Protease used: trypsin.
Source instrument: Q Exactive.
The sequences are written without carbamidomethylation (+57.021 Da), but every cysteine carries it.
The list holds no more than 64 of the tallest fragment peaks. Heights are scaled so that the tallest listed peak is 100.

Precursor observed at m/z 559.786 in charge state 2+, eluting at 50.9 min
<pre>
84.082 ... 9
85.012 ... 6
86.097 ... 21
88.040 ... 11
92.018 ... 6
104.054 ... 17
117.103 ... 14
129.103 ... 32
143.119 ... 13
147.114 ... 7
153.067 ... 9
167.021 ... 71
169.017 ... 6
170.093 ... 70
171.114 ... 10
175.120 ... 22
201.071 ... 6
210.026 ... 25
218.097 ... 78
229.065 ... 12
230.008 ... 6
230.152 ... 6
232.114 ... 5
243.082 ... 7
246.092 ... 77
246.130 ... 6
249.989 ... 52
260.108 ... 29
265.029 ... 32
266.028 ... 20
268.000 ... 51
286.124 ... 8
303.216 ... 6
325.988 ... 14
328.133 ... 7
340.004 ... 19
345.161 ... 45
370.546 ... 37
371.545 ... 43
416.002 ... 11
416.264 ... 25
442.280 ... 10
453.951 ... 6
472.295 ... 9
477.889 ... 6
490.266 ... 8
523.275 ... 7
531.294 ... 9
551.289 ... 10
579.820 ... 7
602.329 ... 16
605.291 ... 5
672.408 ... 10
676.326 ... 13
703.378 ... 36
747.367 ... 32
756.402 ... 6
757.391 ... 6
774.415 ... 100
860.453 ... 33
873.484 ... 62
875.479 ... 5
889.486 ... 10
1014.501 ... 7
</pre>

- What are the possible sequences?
  NMVATADIQR (confidence 0.99)

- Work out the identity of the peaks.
  y1 = 175.12; y3 = 416.26; y4 = 531.29; y5 = 602.33; y6 = 703.38; y7 = 774.42; y8 = 873.48; b2 = 246.09; b3 = 345.16; y7-H2O = 756.40; y7-NH3 = 757.39; b2-NH3 = 229.07; b3-NH3 = 328.13; a2 = 218.10; imm. L/I = 86.10; imm. D = 88.04; imm. M = 104.05

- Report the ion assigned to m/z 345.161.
  The identity of the m/z 345.161 peak is b3: the first 3 residues (NMV), charge 1+.

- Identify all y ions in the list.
  y1, y3, y4, y5, y6, y7 and y8.

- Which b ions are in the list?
  b2 and b3.

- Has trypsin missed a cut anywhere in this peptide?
  Missed sites: 0.